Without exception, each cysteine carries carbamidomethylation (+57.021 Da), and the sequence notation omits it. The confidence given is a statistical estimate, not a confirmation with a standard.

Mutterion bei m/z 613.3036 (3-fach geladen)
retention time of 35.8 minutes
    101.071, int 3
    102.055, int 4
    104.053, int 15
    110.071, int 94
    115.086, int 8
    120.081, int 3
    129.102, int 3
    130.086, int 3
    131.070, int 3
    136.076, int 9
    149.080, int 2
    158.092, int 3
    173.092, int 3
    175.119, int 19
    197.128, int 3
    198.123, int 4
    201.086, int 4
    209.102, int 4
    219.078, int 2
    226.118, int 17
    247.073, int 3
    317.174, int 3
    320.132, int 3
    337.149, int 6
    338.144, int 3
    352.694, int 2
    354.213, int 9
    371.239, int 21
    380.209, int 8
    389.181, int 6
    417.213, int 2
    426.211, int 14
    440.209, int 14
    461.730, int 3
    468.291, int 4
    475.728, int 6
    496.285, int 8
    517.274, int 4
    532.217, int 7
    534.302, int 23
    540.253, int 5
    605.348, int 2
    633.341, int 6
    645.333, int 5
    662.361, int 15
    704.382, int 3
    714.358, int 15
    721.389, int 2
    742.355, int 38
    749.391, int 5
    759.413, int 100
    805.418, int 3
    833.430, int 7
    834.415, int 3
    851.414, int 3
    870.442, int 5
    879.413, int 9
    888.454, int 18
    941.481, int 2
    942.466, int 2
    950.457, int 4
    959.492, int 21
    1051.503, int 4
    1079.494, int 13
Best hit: MDERPIHAEPQYPVR [almost certain, 99%]
Explained intensity: 86%; Bond coverage: 10 of 14; Species: Homo sapiens; Observed mass: 1836.889 Da; Order taken from the database: M1-D2, E3-R4, P5-I6, P13-V14
Fragment assignments:
    101.071, int 3 <imm(Q)>
    102.055, int 4 <imm(E)>
    104.053, int 15 <imm(M)>
    110.071, int 94 <imm(H)>
    115.086, int 8 <?>
    120.081, int 3 <?>
    129.102, int 3 <?>
    130.086, int 3 <?>
    131.070, int 3 <?>
    136.076, int 9 <imm(Y)>
    149.080, int 2 <?>
    158.092, int 3 <y(1)-17>
    173.092, int 3 <internal AE-28>
    175.119, int 19 <y(1)>
    197.128, int 3 <internal PV>
    198.123, int 4 <internal PQ-28>
    201.086, int 4 <internal AE>
    209.102, int 4 <internal HA>
    219.078, int 2 <a(2)>
    226.118, int 17 <internal PQ>
    247.073, int 3 <b(2)>
    317.174, int 3 <?>
    320.132, int 3 <?>
    337.149, int 6 <?>
    338.144, int 3 <internal HAE>
    352.694, int 2 <?>
    354.213, int 9 <y(3)-17>
    371.239, int 21 <y(3)>
    380.209, int 8 <y(6)(2+)>
    389.181, int 6 <internal PQY>
    417.213, int 2 <?>
    426.211, int 14 <?>
    440.209, int 14 <b(7)(2+)>
    461.730, int 3 <?>
    468.291, int 4 <?>
    475.728, int 6 <b(8)(2+)>
    496.285, int 8 <internal ERPI>
    517.274, int 4 <y(4)-17>
    532.217, int 7 <b(4)>
    534.302, int 23 <y(4)>
    540.253, int 5 <b(9)(2+)>
    605.348, int 2 <?>
    633.341, int 6 <?>
    645.333, int 5 <y(5)-17>
    662.361, int 15 <y(5)>
    704.382, int 3 <?>
    714.358, int 15 <a(6)>
    721.389, int 2 <?>
    742.355, int 38 <b(6)>
    749.391, int 5 <?>
    759.413, int 100 <y(6)>
    805.418, int 3 <?>
    833.430, int 7 <?>
    834.415, int 3 <?>
    851.414, int 3 <a(7)>
    870.442, int 5 <y(7)-18>
    879.413, int 9 <b(7)>
    888.454, int 18 <y(7)>
    941.481, int 2 <y(8)-18>
    942.466, int 2 <y(8)-17>
    950.457, int 4 <b(8)>
    959.492, int 21 <y(8)>
    1051.503, int 4 <a(9)>
    1079.494, int 13 <b(9)>

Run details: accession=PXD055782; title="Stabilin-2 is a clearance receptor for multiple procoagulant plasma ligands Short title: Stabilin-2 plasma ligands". Biological source: Homo sapiens. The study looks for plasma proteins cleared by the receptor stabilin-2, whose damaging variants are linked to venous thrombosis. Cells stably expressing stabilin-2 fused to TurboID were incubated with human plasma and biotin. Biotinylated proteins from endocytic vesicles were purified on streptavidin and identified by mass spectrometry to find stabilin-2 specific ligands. Peptides were produced with trypsin as the protease. Instrument used: Q Exactive. Fragmentation used: HCD.